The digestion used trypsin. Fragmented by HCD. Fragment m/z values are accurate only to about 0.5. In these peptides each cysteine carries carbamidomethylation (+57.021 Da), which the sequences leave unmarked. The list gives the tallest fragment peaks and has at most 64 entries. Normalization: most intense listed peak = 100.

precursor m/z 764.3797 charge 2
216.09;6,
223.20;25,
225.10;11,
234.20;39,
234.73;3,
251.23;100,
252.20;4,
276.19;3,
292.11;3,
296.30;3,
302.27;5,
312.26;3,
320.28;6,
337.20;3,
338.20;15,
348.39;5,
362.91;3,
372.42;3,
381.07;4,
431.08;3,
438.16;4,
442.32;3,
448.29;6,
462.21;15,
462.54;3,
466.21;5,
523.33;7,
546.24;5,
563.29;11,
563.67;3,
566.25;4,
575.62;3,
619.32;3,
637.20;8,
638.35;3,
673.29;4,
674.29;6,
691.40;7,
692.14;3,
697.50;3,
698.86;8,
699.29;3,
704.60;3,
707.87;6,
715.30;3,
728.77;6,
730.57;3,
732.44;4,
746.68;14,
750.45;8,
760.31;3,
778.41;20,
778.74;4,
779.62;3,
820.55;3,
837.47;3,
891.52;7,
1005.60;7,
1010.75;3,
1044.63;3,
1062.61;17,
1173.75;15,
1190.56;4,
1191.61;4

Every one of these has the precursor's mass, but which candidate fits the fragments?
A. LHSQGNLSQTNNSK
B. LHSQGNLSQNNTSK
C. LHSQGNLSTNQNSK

Candidate A: LHSQGNLSQTNNSK.

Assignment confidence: 99%
Peak assignments: 223.20 [a2], 234.20 [y2], 251.23 [b2], 320.28 [b3-18], 338.20 [b3], 348.39 [y3], 448.29 [b4-18], 462.21 [y4], 466.21 [b4], 523.33 [b5], 563.29 [y5], 619.32 [b6-18], 673.29 [y6-18], 691.40 [y6], 707.87 [y13(2+)], 732.44 [b7-18], 750.45 [b7], 778.41 [y7], 820.55 [b8-17], 837.47 [b8], 891.52 [y8], 1005.60 [y9], 1044.63 [y10-18], 1062.61 [y10], 1173.75 [y11-17], 1190.56 [y11]